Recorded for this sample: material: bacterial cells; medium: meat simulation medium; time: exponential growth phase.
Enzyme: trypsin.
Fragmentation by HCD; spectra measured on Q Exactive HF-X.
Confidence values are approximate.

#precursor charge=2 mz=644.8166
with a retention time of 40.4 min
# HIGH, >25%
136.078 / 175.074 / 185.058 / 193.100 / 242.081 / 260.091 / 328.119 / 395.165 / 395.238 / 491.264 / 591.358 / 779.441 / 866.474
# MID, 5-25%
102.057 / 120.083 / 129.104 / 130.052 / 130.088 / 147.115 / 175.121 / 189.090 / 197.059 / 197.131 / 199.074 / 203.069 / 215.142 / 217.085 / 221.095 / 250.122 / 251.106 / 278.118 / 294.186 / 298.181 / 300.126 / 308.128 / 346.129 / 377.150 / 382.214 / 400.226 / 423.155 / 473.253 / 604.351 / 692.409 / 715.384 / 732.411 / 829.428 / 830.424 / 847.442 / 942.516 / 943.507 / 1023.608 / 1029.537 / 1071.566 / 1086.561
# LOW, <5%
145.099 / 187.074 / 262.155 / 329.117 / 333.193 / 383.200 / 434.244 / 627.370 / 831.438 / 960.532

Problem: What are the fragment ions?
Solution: y1+ +K at 147.115 | y2+ +F at 294.186 | y3+ +T at 395.238 | y5+ +PV at 591.358 | y6+ +T at 692.409 | y7+ +S at 779.441 | y8+ +S at 866.474 | y9+ +Y at 1029.537 | y10+ +G at 1086.561 | b2+ +DS at 203.069 | b3+ +G at 260.091 | b4+ +Y at 423.155 | y1-H2O+ at 129.104 | y1-NH3+ at 130.088 | b2-H2O+ at 185.058 | b3-H2O+ at 242.081 | a2+ at 175.074 | internal-ST at 189.090 | internal-GY-CO at 193.100 | internal-PV at 197.131 | internal-GY at 221.095 | internal-YS at 251.106 | internal-TPV at 298.181 | internal-SGY at 308.128 | imm(F) at 120.083 | imm(Y) at 136.078

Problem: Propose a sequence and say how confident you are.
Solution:
* DSGYSSTPVTFK (99%)

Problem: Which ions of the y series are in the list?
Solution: y1, y2, y3, y5, y6, y7, y8, y9 and y10.

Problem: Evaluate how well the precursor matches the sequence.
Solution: We calculate m/z 644.8064, so the error is +15.8 ppm.